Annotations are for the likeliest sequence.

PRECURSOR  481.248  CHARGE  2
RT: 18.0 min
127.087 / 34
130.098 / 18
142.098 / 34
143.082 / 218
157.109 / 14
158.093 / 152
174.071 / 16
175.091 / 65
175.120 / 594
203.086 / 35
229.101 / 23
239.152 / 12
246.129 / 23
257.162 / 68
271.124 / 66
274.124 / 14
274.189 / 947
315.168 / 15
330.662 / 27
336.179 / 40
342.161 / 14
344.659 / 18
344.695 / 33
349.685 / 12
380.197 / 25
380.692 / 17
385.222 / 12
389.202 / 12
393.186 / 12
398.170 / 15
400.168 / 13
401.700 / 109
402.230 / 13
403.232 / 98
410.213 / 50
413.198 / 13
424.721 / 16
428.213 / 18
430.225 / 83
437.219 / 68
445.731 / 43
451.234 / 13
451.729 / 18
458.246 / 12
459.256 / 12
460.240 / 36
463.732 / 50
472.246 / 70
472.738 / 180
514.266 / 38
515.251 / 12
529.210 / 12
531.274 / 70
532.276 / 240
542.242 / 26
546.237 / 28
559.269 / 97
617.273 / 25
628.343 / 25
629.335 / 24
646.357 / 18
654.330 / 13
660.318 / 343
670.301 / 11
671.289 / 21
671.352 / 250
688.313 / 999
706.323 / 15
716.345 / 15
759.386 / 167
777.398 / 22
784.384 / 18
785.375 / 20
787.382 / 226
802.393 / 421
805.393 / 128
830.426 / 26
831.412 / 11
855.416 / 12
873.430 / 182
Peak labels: {"y1 +R": 175.120, "y2 +V": 274.189, "y3 +E": 403.232, "y4 +E": 532.276, "y5^2+ +R": 344.695, "y6^2+ +M": 410.213, "y7^2+ +A": 445.731, "b2 +AA": 143.082, "b3 +M": 274.124, "b4 +R": 430.225, "b5 +E": 559.269, "b6 +E": 688.313, "b6^2+": 344.659, "b7 +V": 787.382, "y1-18": 157.109, "y1-17": 158.093, "y2-17": 257.162, "y3-18": 385.222, "y4-18": 514.266, "y4-17": 515.251, "y5-17": 671.352, "y5-17^2+": 336.179, "y6-17": 802.393, "y6-17^2+": 401.700, "y7-17": 873.430, "y7-17^2+": 437.219, "b4-17": 413.198, "b5-17": 542.242, "b6-18": 670.301, "b6-17": 671.289, "a3": 246.129, "a4": 402.230, "a5": 531.274, "a6": 660.318, "a7": 759.386, "parent-18^2+": 472.246, "parent-17^2+": 472.738, "int AM-28": 175.091, "int AM": 203.086, "int MREE": 546.237}
Potential peptides:
* AAMREEVR | very strong
Modified residues: none; Molecular formula: C38H68N14O13S; Calculated monoisotopic mass: 960.4811 Da; Intensity explained: 87%; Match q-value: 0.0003; Peptide ends: one end was not made by the enzyme

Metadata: Proteins were cut into peptides with trypsin. The instrument in this experiment was Orbitrap Exploris 480; ions were fragmented by HCD.